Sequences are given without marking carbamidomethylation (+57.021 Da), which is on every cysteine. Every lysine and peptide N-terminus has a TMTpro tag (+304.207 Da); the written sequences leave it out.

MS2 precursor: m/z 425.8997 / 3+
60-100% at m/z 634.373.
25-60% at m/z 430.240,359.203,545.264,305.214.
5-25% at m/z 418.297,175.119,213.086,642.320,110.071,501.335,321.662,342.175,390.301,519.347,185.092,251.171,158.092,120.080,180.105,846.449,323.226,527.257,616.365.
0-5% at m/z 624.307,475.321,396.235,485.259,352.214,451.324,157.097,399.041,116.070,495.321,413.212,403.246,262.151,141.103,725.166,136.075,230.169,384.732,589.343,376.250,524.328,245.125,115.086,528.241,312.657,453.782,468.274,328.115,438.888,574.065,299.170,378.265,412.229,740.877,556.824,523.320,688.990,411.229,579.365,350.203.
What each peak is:
634.373 b3
430.240 y4
359.203 y3
545.264 y5
305.214 whole tag
418.297 b1
175.119 y1
213.086 internal DP
642.320 y6
501.335 b2-18
321.662 y6(2+)
342.175 y3-17
390.301 a1
519.347 b2
185.092 internal PS
158.092 y1-17
180.105 y3(2+)
846.449 b5
527.257 y5-18
616.365 b3-18
624.307 y6-18
157.097 internal PS-28
413.212 y4-17
262.151 y2
245.125 y2-17
528.241 y5-17
312.657 y6-18(2+)
328.115 internal DPD
412.229 y4-18
Rank 1: LTDPDAPSR 99%
Monoisotopic mass: 1274.6791 Da; Mass error: -1.4 ppm; Matched intensity: 77%; Cleavages seen: 8 of 8; From protein: Phosphatidylethanolamine-binding protein 1 (PEBP1, P30086); Protein's organism: Homo sapiens; Measured neutral mass: 1274.677 Da; Cleavage: one end was not made by the enzyme; Stretches of unproven order: none

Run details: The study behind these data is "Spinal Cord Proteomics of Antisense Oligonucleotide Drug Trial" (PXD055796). The origin of the sample is Homo sapiens. The sample: run type: fraction series; material: spinal cord tissue; extract: high-pH reversed-phase peptide fraction; fraction: 49. The digestion used trypsin. Data were collected with HCD fragmentation on Orbitrap Astral.